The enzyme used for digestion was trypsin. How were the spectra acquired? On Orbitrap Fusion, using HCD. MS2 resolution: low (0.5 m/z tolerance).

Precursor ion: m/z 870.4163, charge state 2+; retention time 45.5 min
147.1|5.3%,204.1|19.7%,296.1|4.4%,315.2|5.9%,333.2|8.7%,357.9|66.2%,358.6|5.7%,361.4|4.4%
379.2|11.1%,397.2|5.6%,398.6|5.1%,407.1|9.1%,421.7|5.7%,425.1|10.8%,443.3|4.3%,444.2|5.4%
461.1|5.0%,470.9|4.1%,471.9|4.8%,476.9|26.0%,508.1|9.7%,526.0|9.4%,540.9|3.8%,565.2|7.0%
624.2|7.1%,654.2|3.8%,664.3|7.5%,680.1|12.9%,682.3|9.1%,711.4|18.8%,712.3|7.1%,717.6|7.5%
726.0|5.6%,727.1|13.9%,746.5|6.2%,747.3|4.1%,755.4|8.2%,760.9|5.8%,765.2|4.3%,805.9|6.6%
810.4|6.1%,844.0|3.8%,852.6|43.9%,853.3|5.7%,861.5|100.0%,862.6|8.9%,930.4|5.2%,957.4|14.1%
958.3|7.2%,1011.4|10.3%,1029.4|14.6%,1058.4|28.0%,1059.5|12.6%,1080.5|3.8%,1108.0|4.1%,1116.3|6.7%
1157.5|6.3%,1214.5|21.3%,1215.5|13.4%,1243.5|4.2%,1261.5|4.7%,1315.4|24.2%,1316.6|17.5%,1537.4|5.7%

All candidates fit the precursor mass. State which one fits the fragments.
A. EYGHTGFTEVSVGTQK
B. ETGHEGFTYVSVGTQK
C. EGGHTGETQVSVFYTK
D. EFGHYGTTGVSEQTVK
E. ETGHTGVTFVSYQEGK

Result: E, ETGHTGVTFVSYQEGK.

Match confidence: 99%
Ion assignments: y1 147.1, y2 204.1, y3 333.2, y4 461.1, y5 624.2, y6 711.4, y7 810.4, y8 957.4, y9 1058.4, y10 1157.5, y11 1214.5, y12 1315.4, y13^2+ 727.1, y15^2+ 805.9, b4 425.1, b5 526.0, b7 682.3, b9 930.4, b10 1029.4, b11 1116.3, y3-H2O 315.2, y4-H2O 443.3, y4-NH3 444.2, b4-H2O 407.1, b5-H2O 508.1, b6-H2O 565.2, b7-H2O 664.3, b8-H2O 765.2, b10-H2O 1011.4, b12-H2O 1261.5, a4 397.2, a7 654.2, y14^2+ or a8 755.4, prec-H2O^2+ 861.5, y6 isotope 712.3, y8 isotope 958.3, y9 isotope 1059.5, y11 isotope 1215.5, y12 isotope 1316.6